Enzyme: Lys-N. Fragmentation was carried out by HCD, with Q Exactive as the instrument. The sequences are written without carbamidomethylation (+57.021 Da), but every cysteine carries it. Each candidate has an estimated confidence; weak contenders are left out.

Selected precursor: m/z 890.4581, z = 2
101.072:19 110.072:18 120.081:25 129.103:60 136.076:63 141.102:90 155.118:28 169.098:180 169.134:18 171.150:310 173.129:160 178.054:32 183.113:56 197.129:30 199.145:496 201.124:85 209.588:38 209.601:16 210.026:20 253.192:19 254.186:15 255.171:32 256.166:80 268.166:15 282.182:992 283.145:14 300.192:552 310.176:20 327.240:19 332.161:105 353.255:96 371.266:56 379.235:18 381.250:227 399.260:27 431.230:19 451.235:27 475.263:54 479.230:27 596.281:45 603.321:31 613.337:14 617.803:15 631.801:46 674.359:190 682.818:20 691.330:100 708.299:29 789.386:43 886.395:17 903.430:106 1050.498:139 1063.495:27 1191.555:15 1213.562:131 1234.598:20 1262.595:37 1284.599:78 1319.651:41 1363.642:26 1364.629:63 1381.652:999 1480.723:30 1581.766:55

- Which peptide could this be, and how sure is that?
  VVTVPAYFNDAQRQAT - 99%

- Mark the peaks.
  imm Q (101.072); imm F (120.081); imm Y (136.076); int(PA-CO) (141.102); int(PA) (169.098); int(VP-CO) (169.134); a2 (171.150); int(VT-CO) (173.129); int(VT-H2O) (183.113); int(VP) (197.129); b2 (199.145); int(VT) (201.124); int(VPA) (268.166); b3-H2O (282.182); b3 (300.192); int(PAY) (332.161); a4 (371.266); b4-H2O (381.250); b4 (399.260); int(VPAY) (431.230); y4 (475.263); int(PAYF) (479.230); y5 (603.321); y6 (674.359); y12-NH3++ (682.818); y12++ (691.330); int(PAYFND) (708.299); y7 (789.386); y8-NH3 (886.395); y8 (903.430); y9 (1050.498); y10 (1213.562); y11 (1284.599); y12-H2O (1363.642); y12-NH3 (1364.629); y12 (1381.652); y13 (1480.723); y14 (1581.766)

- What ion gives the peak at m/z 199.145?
  m/z 199.145 is b2: the first 2 residues (VV), charge 1+.

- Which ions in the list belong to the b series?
  b2, b3 and b4.